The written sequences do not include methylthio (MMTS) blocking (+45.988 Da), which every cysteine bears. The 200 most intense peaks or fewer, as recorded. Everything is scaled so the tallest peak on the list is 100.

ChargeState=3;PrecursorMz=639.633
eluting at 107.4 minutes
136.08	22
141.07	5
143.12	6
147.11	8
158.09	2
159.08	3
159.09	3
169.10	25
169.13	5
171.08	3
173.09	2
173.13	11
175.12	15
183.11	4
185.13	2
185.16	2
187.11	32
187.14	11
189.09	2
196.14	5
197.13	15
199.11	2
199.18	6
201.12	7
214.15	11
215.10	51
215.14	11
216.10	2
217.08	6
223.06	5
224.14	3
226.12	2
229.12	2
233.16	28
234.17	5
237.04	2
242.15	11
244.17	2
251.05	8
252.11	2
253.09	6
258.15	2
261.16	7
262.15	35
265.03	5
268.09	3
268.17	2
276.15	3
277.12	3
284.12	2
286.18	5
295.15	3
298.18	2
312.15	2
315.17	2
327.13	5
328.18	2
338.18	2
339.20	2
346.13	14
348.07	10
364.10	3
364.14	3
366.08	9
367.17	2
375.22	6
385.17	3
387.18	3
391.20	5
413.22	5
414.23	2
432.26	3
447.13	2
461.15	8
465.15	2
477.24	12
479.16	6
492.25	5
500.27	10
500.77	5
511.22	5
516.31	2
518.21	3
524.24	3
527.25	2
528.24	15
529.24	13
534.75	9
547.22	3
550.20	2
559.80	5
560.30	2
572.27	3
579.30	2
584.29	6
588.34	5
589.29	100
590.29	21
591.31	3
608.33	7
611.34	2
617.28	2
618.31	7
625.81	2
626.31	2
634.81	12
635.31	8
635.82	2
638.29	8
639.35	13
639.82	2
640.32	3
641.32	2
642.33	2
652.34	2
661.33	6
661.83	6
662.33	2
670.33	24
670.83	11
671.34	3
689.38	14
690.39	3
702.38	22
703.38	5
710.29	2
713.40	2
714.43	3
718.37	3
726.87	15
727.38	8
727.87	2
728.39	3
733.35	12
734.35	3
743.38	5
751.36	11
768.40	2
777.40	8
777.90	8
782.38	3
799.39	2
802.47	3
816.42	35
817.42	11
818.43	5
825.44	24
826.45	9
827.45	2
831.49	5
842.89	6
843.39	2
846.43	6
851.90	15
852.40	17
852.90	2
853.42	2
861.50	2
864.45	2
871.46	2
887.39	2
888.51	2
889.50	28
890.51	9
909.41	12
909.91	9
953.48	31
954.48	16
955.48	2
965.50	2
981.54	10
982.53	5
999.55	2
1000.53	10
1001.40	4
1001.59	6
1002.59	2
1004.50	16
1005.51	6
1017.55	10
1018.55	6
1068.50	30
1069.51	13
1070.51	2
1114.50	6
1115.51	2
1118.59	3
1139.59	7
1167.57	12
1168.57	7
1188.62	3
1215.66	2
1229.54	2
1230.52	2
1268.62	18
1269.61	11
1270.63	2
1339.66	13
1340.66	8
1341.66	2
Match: VDCTLATVDHNIPTESR
Estimated confidence: very high, 99%
Calculated monoisotopic mass: 1915.8768 Da | Backbone bonds with an ion: 15 of 16 | Protein match: 3-isopropylmalate dehydratase (LEU1, P07264) | Residues: 61-77 | Order not fixed by the main ion series: T14-E15
Fragment matches:
| m/z | ion |
|---|---|
| 589.29 | y(5) |
| 215.10 | b(2) |
| 262.15 | y(2) |
| 816.42 | y(7) |
| 187.11 | a(2) |
| 953.48 | y(8) |
| 1068.50 | y(9) |
| 670.33 | y(12)^2 |
| 702.38 | y(6) |
| 590.29 | y(5) 13C |
| 1268.62 | y(11) |
| 852.40 | y(15)^2 13C |
| 954.48 | y(8) 13C |
| 851.90 | y(15)^2 |
| 175.12 | y(1) |
| 197.13 | int. TL-H2O |
| 726.87 | y(13)^2 |
| 346.13 | int. CTL-H2O |
| 1339.66 | y(12) |
| 1069.51 | y(9) 13C |
| 909.41 | y(16)^2 |
| 634.81 | y(11)^2 |
| 477.24 | y(8)^2 |
| 1167.57 | y(10) |
| 187.14 | int. TL-CO |
| 215.14 | int. TL |
| 670.83 | y(12)^2 13C |
| 817.42 | y(7) 13C |
| 173.13 | int. TV-CO |
| 348.07 | int. DCT-H2O |
| 366.08 | int. DCT |
| 534.75 | y(9)^2 |
| 909.91 | y(16)^2 13C |
| 777.40 | y(14)^2 |
| 727.38 | y(13)^2 13C |
| 777.90 | y(14)^2 13C |
| 251.05 | int. CT |
| 635.31 | y(11)^2 13C |
| 1340.66 | y(12) 13C |
| 201.12 | int. TV |
| 1168.57 | y(10) 13C |
| 661.83 | y(12)-NH3^2 |
| 661.33 | y(12)-H2O^2 |
| 479.16 | int. DCTL |
| 253.09 | int. DH |
| 217.08 | int. ES |
| 584.29 | y(10)^2 |
| 842.89 | y(15)-H2O^2 |
| 492.25 | y(4) |
| 223.06 | int. CT-CO |
| 703.38 | y(6) 13C |
| 265.03 | int. DC |
| 286.18 | int. TLA |
| 183.11 | int. TV-H2O |
| 364.14 | int. CTL |
| 295.15 | y(5)^2 |
| 671.34 | y(12)^2 13C2 |
| 572.27 | y(5)-NH3 |
| 364.10 | b(3) |
| 387.18 | int. ATVD |
| 662.33 | y(12)-NH3^2 13C |
| 189.09 | int. ES-CO |
| 465.15 | b(4) |
| 768.40 | y(14)-H2O^2 |
| 268.17 | int. TLA-H2O |
| 626.31 | y(11)-H2O^2 13C |
| 252.11 | int. HN |
| 173.09 | int. AT |
| 237.04 | int. DC-CO |
| 625.81 | y(11)-H2O^2 |
| 447.13 | b(4)-H2O |
| 158.09 | y(1)-NH3 |
| 1341.66 | y(12) 13C2 |
| 185.13 | int. LA |
| 1070.51 | y(9) 13C2 |
| 955.48 | y(8) 13C2 |
| 635.82 | y(11)^2 13C2 |
| 843.39 | y(15)-H2O^2 13C |
| 852.90 | y(15)^2 13C2 |
| 799.39 | y(7)-NH3 |
| 199.11 | int. PT |

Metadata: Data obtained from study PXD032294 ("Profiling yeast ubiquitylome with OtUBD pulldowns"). The biological material was derived from Saccharomyces cerevisiae. Sample conditions: material: whole cell lysate, affinity pulldown eluate; medium: YPD; time: mid-exponential phase. Digest: trypsin. Acquisition was done on Q Exactive.